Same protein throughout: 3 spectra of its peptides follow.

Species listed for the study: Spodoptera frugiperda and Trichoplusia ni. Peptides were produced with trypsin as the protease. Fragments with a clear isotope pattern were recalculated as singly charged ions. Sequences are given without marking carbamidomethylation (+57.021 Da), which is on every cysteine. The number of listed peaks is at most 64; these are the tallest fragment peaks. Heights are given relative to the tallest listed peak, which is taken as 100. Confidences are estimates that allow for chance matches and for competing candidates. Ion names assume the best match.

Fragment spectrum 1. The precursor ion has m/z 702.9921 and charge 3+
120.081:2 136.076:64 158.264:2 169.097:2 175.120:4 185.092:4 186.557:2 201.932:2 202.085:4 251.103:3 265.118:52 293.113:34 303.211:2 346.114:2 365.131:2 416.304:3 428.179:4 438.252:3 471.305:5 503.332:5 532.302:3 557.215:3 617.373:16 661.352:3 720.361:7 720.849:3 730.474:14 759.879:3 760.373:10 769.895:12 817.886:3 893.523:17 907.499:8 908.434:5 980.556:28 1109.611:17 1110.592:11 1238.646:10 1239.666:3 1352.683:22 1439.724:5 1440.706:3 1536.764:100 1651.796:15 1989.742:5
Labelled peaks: 175.120 = y1, 303.211 = y2, 416.304 = y3, 503.332 = y4, 617.373 = y5, 893.523 = y7, 980.556 = y8, 1109.611 = y9, 1238.646 = y10, 1352.683 = y11, 1439.724 = y12, 720.361 = y12 2+, 1536.764 = y13, 1651.796 = y14, 293.113 = b2, 759.879 = y13-H2O 2+, 760.373 = y13-NH3 2+, 817.886 = y14-NH3 2+, 265.118 = a2, 428.179 = a3, 185.092 = internal PS, 251.103 = internal SY, 136.076 = imm(Y)
Candidates, best first:
- YEYDPSNEESYLNSLKR	very strong, 99%

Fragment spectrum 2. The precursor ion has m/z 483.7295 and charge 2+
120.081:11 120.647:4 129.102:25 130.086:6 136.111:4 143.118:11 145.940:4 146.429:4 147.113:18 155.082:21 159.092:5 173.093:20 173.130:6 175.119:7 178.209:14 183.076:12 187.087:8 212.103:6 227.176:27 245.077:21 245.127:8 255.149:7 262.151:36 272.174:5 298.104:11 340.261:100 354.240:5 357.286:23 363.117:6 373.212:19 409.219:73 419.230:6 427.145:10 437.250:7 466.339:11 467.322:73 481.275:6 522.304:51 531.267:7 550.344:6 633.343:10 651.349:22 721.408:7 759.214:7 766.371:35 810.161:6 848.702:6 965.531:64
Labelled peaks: 175.119 = y1, 262.151 = y2, 409.219 = y3, 522.304 = y4, 651.349 = y5, 766.371 = y6, 245.127 = y2-NH3, 183.076 = b2-H2O, 298.104 = b3-H2O, 427.145 = b4-H2O, 173.093 = a2, 120.081 = imm(F)
Candidates, best first:
- EADELFSR	very strong, 99%

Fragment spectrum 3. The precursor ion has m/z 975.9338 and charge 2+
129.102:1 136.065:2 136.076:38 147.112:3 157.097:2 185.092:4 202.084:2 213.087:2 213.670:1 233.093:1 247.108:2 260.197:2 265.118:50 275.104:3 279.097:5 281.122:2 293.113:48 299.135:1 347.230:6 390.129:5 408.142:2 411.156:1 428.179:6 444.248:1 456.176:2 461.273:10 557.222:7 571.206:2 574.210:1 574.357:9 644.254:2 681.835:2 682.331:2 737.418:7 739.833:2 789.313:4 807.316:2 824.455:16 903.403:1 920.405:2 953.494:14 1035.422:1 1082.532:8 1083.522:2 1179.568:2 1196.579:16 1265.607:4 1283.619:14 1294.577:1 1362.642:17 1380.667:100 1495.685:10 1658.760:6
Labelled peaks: 147.112 = y1, 260.197 = y2, 347.230 = y3, 461.273 = y4, 574.357 = y5, 737.418 = y6, 824.455 = y7, 953.494 = y8, 1082.532 = y9, 1196.579 = y10, 1283.619 = y11, 1380.667 = y12, 1495.685 = y13, 1658.760 = y14, 293.113 = b2, 456.176 = b3, 571.206 = b4, 129.102 = y1-H2O, 444.248 = y4-NH3, 1265.607 = y11-H2O, 1362.642 = y12-H2O, 681.835 = y12-H2O 2+, 682.331 = y12-NH3 2+, 739.833 = y13-NH3 2+, 275.104 = b2-H2O, 265.118 = a2, 428.179 = a3, 157.097 = internal PS-CO, 185.092 = internal PS, 202.084 = internal SN, 213.087 = internal DP, 279.097 = internal YD, 281.122 = internal PSN-H2O, 299.135 = internal PSN, 390.129 = internal EYD-H2O, 408.142 = internal EYD, 557.222 = internal PSNEE, 644.254 = internal PSNEES, 136.076 = imm(Y)
Candidates, best first:
- YEYDPSNEESYLNSLK	very strong, 99%

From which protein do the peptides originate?
YLP motif-containing protein 1 (LOC113495584, A0A7E5VPE4, Trichoplusia ni).

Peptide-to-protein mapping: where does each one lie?
EADELFSR (640-647), YEYDPSNEESYLNSLK (871-886), YEYDPSNEESYLNSLKR (871-887).

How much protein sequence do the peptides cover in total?
The sequence coverage is 25 of 1108 residues, equal to 2%.